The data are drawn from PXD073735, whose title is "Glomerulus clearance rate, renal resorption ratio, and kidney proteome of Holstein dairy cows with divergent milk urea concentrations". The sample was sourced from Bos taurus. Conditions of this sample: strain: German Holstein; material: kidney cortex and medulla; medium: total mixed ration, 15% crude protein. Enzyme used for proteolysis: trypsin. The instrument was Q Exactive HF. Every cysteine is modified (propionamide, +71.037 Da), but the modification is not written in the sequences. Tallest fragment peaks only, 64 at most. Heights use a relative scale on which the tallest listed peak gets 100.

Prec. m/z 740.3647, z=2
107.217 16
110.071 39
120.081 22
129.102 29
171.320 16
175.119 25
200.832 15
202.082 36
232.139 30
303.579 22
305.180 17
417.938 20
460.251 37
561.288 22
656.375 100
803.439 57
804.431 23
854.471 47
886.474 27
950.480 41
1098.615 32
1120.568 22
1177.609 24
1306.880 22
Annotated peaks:
175.119  y1 +R
232.139  y2 +G
460.251  y4 +VE
656.375  y6 +PV
803.439  y7 +F
950.480  y8 +M[Oxidation]
1120.568  y10 +GL
1177.609  y11 +G
202.082  b2 +SN
886.474  y8-CH4SO
120.081  imm(F)
Ranked matches: {"SNTGGLM[Oxidation]FPVVEGR": "confident, 99%"}
Monoisotopic mass: 1478.7188 Da
Share of listed intensity explained: 57%
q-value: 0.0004
Protein match: Phosphatidylinositol glycan anchor biosynthesis class G (PIGG, A0AAF6DLK5)
Protein's organism: Bos taurus
Residues the ladder does not order: S1-N2, G5-L6, P9-V10, V11-E12